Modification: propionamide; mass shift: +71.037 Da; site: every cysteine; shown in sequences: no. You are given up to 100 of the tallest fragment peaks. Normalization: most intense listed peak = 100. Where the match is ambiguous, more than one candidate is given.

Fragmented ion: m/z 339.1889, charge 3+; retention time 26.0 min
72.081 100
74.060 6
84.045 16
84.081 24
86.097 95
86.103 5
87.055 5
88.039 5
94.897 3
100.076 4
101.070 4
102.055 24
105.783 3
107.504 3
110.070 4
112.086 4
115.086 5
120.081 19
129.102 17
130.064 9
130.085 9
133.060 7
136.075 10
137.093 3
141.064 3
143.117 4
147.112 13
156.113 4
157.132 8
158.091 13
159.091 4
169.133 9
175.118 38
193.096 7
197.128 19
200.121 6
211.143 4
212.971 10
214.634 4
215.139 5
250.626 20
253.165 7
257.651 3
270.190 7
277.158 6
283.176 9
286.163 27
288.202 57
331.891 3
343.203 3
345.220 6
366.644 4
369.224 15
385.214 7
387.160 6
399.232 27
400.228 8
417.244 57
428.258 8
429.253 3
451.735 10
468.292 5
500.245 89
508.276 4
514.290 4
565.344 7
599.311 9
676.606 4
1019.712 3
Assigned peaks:
* 175.118 = y1 +R
* 288.202 = y2 +L
* 417.244 = y3 +E
* 451.735 = y7++
* 270.190 = b2 +LR
* 385.214 = b3 +D
* 500.245 = b4 +D
* 250.626 = b4++
* 599.311 = b5 +V
* 158.091 = y1-NH3
* 399.232 = y3-H2O
* 200.121 = y3-H2O++
* 253.165 = b2-NH3
* 508.276 = precursor++
* 387.160 = RDD internal
* 72.081 = imm. V
* 84.045 = imm. E-H2O
* 86.097 = imm. L/I
* 88.039 = imm. D
* 102.055 = imm. E
* 112.086 = imm. R-NH3
Sequences that fit:
1. LRDDVELR 0.99
Molecular formula: C42H74N14O15
Monoisotopic mass: 1014.5458 Da
Precursor mass error: -0.9 ppm
Cleavages seen: 7 of 7
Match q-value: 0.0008
Organism: Bos taurus
Observed mass: 1014.545 Da
Order not fixed by the main ion series: none

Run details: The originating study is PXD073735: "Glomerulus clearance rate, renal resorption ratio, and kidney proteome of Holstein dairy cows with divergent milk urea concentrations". The sample comes from Bos taurus. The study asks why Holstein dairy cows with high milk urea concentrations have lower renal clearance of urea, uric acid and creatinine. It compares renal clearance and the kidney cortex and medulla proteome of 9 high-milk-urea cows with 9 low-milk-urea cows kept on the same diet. Experimental condition: strain: German Holstein; material: kidney cortex and medulla; medium: total mixed ration, 15% crude protein. enzyme=trypsin. Instrument | Q Exactive HF.